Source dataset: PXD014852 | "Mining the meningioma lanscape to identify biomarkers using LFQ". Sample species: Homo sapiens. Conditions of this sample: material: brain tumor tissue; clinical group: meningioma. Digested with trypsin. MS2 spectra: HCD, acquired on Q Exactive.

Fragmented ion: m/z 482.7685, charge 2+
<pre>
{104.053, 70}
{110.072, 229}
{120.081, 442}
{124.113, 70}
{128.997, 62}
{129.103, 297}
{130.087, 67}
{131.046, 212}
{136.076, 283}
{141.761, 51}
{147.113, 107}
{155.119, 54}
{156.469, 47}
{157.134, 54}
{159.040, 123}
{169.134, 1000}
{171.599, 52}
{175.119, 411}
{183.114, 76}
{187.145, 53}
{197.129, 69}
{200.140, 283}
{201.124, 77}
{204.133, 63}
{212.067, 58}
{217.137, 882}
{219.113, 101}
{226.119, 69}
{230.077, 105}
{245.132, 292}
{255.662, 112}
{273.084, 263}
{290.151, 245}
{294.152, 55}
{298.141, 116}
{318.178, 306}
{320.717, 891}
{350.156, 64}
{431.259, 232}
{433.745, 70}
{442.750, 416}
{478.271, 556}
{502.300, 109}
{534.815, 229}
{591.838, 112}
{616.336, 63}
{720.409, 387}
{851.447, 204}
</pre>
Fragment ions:
  147.113 y1
  318.178 y3
  431.259 y4
  502.300 y5
  720.409 y7
  851.447 y8
  245.132 b2
  129.103 y1-H2O
  130.087 y1-NH3
  217.137 a2
  290.151 AFA internal
  350.156 MAF internal
  104.053 imm(M)
  120.081 imm(F)
Call: IMAFAIGNK
Chance of being right: 0.99
Modified residues: none
Chemical formula: C44H73N11O11S
Calculated monoisotopic mass: 963.5212 Da
Precursor mass error: +1.3 ppm
Intensity explained: 36%
Source protein: Collagen alpha-3(VI) chain (COL6A3, P12111)
Residues: 577-585
Specificity: one end was not made by the enzyme